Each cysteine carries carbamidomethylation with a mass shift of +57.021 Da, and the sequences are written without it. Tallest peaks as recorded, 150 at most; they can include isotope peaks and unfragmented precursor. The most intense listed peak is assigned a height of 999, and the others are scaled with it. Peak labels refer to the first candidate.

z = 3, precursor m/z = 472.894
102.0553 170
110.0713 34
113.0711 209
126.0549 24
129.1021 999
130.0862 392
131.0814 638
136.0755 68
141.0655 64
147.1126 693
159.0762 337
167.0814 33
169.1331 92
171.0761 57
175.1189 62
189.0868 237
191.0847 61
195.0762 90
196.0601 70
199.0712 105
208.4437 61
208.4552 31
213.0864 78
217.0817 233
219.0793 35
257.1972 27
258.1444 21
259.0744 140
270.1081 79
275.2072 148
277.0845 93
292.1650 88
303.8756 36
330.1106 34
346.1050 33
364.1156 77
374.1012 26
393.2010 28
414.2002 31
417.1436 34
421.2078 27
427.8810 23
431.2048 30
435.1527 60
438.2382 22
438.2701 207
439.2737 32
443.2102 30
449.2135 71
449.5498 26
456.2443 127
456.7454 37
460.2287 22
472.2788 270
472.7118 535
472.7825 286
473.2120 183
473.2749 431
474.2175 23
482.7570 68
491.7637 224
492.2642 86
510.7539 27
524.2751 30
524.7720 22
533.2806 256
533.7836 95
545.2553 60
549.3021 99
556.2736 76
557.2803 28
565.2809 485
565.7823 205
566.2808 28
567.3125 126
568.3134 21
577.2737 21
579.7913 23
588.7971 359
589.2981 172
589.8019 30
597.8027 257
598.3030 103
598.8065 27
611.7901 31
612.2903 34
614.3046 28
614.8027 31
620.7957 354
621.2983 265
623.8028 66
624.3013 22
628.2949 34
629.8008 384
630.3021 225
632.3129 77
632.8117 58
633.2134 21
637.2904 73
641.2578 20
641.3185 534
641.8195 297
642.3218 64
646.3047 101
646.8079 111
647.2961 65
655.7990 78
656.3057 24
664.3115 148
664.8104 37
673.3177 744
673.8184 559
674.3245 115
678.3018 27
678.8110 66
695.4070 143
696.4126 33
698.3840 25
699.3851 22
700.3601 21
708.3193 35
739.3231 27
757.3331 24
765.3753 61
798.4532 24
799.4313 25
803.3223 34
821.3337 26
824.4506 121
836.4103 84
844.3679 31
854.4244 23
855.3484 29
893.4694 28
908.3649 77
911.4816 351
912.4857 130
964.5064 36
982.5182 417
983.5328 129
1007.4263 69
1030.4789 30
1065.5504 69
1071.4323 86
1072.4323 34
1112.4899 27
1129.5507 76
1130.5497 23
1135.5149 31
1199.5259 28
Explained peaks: immonium E (102.06), y1-H2O (129.10), y1-NH3 (130.09), a2 (131.08), immonium Y (136.08), b2-H2O (141.07), y1 (147.11), b2 (159.08), internal SE-CO (189.09), internal M[+15.9949]A-CO (191.08), internal SE-H2O (199.07), internal SE (217.08), internal M[+15.9949]A (219.08), y2-H2O (257.20), internal EK (258.14), internal EM[+15.9949]-H2O (259.07), b3-H2O (270.11), y2 (275.21), internal EM[+15.9949] (277.08), internal YK (292.17), internal SEM[+15.9949]-H2O (346.11), internal SEM[+15.9949] (364.12), b4-H2O (417.14), internal KEY (421.21), b4 (435.15), y3 (438.27), y3+i (439.27), y11^3 (449.21), y11^3+i (449.55), y7^2 (456.24), y7^2+i (456.75), internal SEKE (474.22), y8-H2O^2 (482.76), y8^2 (491.76), y8^2+i (492.26), y9-CH4SO^2 (533.28), y9-CH4SO^2+i (533.78), y4-H2O (549.30), y9-H2O^2 (556.27), y9^2 (565.28), y9^2+i (565.78), y9^2+2i (566.28), y4 (567.31), y4+i (568.31), y10-CH4SO^2 (597.80), y10-CH4SO^2+i (598.30), y10-CH4SO^2+2i (598.81), y10-H2O^2 (620.80), y10-H2O^2+i (621.30), y10^2 (629.80), y10^2+i (630.30), y11-CH4SO^2 (641.32), y11-CH4SO^2+i (641.82), y11-CH4SO^2+2i (642.32), y11-H2O^2 (664.31), y11-H2O^2+i (664.81), y11^2 (673.32), y11^2+i (673.82), y11^2+2i (674.32), y5 (695.41), y5+i (696.41), y6 (824.45), y7-H2O (893.47), y7 (911.48), y7+i (912.49), y8-H2O (964.51), y8 (982.52), y9-CH4SO (1065.55), y9 (1129.55), y9+i (1130.55)
Matches:
1) ASEM[+15.9949]ASEKEYKK	99%
Modified residues: oxidation on M4; Calculated mass: 1415.6602 Da; Intensity explained: 70%; From protein: Nebulette (NEBL, O76041); Location: 440-451; Protein's organism: Homo sapiens; Measured neutral mass: 1415.660 Da

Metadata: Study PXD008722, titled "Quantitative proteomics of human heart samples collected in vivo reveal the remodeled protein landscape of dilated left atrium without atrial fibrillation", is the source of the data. The sample was sourced from Homo sapiens. Experimental condition: material: right atrium biopsy; clinical group: mitral valve regurgitation; fraction: 6. The proteins underwent trypsin digestion. Run on Q Exactive, fragmented with HCD.